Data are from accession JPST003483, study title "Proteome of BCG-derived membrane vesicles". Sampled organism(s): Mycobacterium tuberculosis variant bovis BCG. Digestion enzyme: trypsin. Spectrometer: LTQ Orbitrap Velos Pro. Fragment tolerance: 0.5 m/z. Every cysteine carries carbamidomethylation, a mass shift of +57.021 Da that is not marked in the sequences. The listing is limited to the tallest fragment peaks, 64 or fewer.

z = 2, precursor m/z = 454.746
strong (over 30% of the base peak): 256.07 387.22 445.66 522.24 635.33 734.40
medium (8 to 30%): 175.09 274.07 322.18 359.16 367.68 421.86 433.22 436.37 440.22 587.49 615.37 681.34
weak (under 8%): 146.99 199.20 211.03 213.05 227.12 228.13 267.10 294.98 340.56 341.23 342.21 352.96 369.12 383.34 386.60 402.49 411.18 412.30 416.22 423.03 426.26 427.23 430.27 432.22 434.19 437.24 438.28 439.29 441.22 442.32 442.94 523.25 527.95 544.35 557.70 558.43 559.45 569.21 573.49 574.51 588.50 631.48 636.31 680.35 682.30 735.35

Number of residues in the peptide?
Residue count: 8.

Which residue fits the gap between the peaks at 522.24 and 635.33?
Subtraction gives 113.09, which matches the residue mass of leucine or isoleucine (L/I) (113.08).

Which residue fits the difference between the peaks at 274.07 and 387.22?
The residue matching the gap of 113.15 is leucine or isoleucine (L/I), residue mass 113.08.

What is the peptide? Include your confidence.
- SSVLAEFR	0.99

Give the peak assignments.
[(146.99, "a2"), (175.09, "b2 or y1"), (256.07, "b3-H2O"), (274.07, "b3"), (322.18, "y2"), (367.68, "y6 2+"), (369.12, "b4-H2O"), (387.22, "b4"), (430.27, "a5"), (433.22, "y3-H2O"), (440.22, "b5-H2O"), (445.66, "precursor-H2O 2+"), (522.24, "y4"), (523.25, "y4 M+1"), (569.21, "b6-H2O"), (635.33, "y5"), (636.31, "y5 M+1"), (734.40, "y6"), (735.35, "y6 M+1")]

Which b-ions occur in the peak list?
b3 and b4.